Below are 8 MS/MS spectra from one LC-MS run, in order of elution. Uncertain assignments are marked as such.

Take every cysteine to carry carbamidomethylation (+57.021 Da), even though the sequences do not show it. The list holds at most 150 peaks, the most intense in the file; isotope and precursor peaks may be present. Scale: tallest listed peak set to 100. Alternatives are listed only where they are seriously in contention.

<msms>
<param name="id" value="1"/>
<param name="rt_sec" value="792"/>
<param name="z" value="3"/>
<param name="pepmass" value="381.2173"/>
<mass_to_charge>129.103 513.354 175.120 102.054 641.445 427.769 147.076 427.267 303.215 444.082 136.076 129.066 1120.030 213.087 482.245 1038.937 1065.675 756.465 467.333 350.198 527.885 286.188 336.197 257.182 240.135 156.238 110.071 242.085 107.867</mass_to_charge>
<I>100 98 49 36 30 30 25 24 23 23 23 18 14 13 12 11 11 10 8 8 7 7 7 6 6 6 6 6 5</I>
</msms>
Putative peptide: none found

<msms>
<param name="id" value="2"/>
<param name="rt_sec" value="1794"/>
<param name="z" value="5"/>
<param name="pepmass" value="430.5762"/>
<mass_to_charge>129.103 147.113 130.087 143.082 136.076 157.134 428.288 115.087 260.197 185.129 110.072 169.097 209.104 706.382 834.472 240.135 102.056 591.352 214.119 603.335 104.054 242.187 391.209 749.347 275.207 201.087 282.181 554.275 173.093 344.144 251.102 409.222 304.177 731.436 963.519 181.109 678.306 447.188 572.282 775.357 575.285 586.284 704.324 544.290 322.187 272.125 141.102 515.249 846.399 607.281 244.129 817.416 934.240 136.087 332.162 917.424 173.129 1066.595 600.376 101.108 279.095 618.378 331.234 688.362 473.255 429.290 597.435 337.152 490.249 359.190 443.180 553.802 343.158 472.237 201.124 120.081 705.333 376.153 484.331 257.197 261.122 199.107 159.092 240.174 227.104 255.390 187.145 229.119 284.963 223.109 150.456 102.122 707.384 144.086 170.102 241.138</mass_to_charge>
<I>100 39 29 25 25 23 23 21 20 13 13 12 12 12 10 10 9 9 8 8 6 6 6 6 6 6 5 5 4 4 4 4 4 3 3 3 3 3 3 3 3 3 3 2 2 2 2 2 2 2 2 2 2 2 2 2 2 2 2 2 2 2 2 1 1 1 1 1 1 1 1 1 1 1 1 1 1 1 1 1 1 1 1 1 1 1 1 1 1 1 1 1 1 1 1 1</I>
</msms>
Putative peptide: no confident match
Seems to contain ions of: IAAAEKDYPALK [z=3] - y1+ (147.113), b2+ (185.129), y2+ (260.197), y3+ (331.234), y4+ (428.288), y5+ (591.352), y6+ (706.382), y7+ (834.472), y8+ (963.519)

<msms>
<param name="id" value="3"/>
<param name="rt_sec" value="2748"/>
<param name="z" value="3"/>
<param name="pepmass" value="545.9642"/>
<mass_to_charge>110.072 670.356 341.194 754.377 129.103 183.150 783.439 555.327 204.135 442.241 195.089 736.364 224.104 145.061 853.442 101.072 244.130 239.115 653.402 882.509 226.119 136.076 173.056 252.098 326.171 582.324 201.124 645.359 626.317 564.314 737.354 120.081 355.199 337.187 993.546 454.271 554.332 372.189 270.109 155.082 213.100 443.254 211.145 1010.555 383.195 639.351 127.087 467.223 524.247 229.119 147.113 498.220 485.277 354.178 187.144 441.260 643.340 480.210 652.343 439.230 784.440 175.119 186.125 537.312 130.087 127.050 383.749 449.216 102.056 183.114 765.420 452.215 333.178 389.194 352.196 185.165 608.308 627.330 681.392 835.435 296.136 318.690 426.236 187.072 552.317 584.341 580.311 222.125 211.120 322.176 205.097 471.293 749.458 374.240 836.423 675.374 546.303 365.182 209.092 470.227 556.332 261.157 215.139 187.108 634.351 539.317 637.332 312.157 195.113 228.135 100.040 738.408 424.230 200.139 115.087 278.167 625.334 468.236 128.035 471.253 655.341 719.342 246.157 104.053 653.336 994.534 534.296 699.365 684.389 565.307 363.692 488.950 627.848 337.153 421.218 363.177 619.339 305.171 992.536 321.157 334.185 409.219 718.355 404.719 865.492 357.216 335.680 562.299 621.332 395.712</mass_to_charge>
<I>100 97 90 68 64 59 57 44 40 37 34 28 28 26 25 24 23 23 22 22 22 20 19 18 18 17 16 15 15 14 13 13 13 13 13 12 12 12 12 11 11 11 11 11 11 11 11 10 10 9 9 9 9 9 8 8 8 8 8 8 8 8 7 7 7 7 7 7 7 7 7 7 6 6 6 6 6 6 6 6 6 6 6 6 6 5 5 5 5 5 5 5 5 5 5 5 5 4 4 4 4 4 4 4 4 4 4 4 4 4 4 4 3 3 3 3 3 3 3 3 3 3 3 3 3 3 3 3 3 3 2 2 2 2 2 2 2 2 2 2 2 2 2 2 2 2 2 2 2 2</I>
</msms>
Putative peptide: no peptide assigned

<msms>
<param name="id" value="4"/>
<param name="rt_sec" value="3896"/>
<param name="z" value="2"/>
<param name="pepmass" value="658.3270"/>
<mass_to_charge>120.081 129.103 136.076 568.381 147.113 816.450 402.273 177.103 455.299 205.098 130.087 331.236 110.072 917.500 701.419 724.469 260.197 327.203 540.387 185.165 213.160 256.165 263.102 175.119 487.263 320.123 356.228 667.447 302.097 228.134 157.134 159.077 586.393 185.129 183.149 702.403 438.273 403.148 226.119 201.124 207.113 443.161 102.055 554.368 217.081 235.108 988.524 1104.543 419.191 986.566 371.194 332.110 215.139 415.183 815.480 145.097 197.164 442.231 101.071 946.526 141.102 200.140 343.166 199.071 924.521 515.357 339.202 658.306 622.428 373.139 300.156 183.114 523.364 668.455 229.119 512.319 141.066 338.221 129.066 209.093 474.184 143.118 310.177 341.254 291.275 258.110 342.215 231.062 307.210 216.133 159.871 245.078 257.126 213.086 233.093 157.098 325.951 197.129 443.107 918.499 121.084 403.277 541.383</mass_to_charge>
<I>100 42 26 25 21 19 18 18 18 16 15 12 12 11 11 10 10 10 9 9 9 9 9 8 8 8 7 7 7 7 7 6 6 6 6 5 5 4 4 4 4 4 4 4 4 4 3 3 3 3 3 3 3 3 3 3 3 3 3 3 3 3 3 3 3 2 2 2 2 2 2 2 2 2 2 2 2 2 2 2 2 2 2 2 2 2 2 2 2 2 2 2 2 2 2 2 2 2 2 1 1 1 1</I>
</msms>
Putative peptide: not identified
Seems to contain ions of: KNIVIVGFDATDDAIAAIK [z=3] - y1+ (147.113), y2+ (260.197), y3+ (331.236), b3+ (356.228), y4+ (402.273), b4+ (455.299), y5+ (515.357), b5+ (568.381), y6+ (586.393), b6+ (667.447), y7+ (701.419), b7+ (724.469), y8+ (816.450), y9+ (917.500), b9+ (986.566)

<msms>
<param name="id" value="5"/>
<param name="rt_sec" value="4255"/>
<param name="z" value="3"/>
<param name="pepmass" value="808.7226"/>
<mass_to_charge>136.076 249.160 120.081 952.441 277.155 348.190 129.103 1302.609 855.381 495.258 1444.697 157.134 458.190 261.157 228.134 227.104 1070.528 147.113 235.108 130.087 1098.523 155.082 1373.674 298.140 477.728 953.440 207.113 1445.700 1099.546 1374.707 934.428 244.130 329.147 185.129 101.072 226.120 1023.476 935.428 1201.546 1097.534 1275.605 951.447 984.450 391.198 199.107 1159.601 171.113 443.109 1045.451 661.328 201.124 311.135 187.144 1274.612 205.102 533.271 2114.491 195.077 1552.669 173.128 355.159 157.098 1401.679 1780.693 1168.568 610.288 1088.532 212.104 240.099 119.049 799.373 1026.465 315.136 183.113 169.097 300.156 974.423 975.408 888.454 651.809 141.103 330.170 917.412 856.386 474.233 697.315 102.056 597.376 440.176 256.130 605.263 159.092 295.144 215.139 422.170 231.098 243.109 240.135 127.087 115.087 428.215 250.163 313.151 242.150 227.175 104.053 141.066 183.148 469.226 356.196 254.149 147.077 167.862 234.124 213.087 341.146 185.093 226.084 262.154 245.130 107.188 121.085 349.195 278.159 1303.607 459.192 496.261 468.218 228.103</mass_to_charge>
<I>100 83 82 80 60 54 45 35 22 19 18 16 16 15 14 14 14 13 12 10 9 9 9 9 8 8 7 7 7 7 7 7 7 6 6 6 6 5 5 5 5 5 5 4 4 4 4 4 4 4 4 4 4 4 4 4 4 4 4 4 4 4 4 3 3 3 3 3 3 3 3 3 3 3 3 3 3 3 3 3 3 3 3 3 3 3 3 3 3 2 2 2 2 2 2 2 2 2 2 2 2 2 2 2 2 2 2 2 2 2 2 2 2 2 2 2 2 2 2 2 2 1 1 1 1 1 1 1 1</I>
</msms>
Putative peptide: no confident match
Seems to contain ions of: ADLGAYQNRLEYTVIGVNVAAENLQAAESR [z=4] - b3+ (300.156), b5+ (428.215), y5+ (533.271), y6+ (661.328), y8+ (888.454), y10+ (1088.532)

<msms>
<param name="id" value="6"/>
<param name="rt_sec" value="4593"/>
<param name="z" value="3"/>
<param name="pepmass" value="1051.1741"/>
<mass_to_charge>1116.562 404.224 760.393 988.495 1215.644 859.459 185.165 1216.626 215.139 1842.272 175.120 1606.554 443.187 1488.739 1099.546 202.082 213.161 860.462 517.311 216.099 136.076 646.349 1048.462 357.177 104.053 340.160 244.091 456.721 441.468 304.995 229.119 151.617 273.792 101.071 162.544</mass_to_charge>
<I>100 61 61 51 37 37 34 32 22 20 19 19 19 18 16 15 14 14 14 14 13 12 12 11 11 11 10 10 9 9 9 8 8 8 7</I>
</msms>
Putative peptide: no confident match

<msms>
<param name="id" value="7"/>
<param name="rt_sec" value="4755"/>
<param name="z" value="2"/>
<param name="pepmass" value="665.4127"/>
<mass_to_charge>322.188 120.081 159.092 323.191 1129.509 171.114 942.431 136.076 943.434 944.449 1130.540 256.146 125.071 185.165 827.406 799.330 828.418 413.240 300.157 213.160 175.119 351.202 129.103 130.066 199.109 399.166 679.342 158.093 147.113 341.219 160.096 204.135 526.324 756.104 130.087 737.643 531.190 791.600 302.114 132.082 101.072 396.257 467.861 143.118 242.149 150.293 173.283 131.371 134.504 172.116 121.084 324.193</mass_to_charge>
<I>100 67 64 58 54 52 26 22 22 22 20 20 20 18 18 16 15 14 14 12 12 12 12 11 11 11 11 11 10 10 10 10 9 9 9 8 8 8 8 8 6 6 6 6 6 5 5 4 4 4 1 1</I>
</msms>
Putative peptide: no peptide assigned

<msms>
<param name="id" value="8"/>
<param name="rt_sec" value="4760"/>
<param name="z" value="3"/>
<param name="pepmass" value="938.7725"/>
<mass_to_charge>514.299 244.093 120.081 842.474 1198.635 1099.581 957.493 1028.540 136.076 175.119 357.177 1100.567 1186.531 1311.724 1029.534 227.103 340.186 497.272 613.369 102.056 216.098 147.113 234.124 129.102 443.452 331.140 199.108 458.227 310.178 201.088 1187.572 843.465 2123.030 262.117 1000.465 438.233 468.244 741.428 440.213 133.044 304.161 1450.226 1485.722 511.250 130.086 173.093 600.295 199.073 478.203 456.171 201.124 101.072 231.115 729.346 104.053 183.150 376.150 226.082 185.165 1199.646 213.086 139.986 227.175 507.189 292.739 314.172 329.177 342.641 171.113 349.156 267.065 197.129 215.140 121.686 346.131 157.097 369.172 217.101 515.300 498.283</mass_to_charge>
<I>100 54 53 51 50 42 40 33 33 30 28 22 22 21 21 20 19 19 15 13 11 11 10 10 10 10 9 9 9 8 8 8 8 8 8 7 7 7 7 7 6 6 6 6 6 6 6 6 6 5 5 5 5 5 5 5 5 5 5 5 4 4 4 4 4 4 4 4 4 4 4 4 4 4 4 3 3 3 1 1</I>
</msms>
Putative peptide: no peptide assigned
Seems to contain ions of: NELTAAEIAEADCIIVAADTQVPLER [z=3] - y1+ (175.119), b2+ (244.093), y2+ (304.161), b3+ (357.177), b4+ (458.227), y4+ (514.299), b6+ (600.295), y5+ (613.369), b7+ (729.346), y6+ (741.428), y7+ (842.474), y8+ (957.493), y9+ (1028.540), y10+ (1099.581), y11+ (1198.635), y12+ (1311.724)

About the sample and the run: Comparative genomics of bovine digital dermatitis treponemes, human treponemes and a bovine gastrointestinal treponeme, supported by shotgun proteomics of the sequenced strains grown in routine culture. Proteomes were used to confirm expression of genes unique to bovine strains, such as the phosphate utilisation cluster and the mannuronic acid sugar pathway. The peptides result from digestion with trypsin. The experiment used Q Exactive as its mass spectrometer.